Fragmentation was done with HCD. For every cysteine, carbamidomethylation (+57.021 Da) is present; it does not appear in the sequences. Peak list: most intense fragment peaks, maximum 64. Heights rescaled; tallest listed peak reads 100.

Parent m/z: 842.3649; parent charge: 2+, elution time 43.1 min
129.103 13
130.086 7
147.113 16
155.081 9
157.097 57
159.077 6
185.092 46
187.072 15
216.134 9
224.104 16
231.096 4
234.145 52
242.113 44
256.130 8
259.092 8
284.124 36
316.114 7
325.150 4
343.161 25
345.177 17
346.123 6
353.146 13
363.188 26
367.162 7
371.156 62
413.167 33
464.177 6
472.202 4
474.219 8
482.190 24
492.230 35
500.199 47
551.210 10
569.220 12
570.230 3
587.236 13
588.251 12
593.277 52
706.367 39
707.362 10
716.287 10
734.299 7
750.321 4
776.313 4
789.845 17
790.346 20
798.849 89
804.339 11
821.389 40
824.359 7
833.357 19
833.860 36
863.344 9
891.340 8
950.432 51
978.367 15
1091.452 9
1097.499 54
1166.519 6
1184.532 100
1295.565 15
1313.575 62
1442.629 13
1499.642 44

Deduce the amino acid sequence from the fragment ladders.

The precursor's neutral mass is 1682.715 Da, given m/z 842.3649 and charge 2+.

From the C-terminus, the y series, with water plus one proton (19.018) as its origin:
y1 147.113: +128.095 = K
y2 234.145: +87.032 = S
y3 363.188: +129.043 = E
y4 492.230: +129.042 = E
y5 593.277: +101.047 = T
y6 706.367: +113.090 = L/I
y7 821.389: +115.022 = D
y8 950.432: +129.043 = E
y9 1097.499: +147.067 = F
y10 1184.532: +87.033 = S
y11 1313.575: +129.043 = E
y12 1442.629: +129.054 = E
y13 1499.642: +57.013 = G
From the end of the y ladder to the whole peptide (MH+): 184.08 = perhaps P + S (order unknown)

The b-ion series, read from the N-terminus, with a start of 1.007 (one proton):
b2 185.092: +184.085 = perhaps P + S (order unknown)
b3 242.113: +57.021 = G
b4 371.156: +129.043 = E
b5 500.199: +129.043 = E
b6 587.236: +87.037 = S
b7 734.299: +147.063 = F
b8 863.344: +129.045 = E
b9 978.367: +115.023 = D
b10 1091.452: +113.085 = L/I

Together the steps give [184.085]GEESFEDLTEESK, with each open stretch written as its mass. L = Leu or Ile.

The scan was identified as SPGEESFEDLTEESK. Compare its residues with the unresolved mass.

The gap of 184.085 is SP, calculated 184.085.
The whole peptide comes to 1682.716 Da, against 1682.715 measured.

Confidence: confident
Ions assigned: {"147.113": "y1", "234.145": "y2", "363.188": "y3", "492.230": "y4", "593.277": "y5", "706.367": "y6", "821.389": "y7", "950.432": "y8", "1097.499": "y9", "1184.532": "y10", "1313.575": "y11", "1442.629": "y12", "1499.642": "y13", "750.321": "y13 2+", "798.849": "y14 2+", "185.092": "b2", "242.113": "b3", "371.156": "b4", "500.199": "b5", "587.236": "b6", "734.299": "b7", "863.344": "b8", "978.367": "b9", "1091.452": "b10", "129.103": "y1-H2O", "130.086": "y1-NH3", "216.134": "y2-H2O", "345.177": "y3-H2O", "474.219": "y4-H2O", "1166.519": "y10-H2O", "1295.565": "y11-H2O", "789.845": "y14-H2O 2+", "224.104": "b3-H2O", "353.146": "b4-H2O", "482.190": "b5-H2O", "569.220": "b6-H2O", "716.287": "b7-H2O", "157.097": "a2", "343.161": "a4", "472.202": "a5", "833.357": "parent-H2O 2+", "155.081": "internal PG", "159.077": "internal GE-CO", "187.072": "internal GE", "231.096": "internal TE", "259.092": "internal EE", "284.124": "internal PGE", "316.114": "internal GEE", "346.123": "internal EES", "413.167": "internal PGEE", "790.346": "y14-H2O 2+ iso1", "833.860": "parent-H2O 2+ iso1"}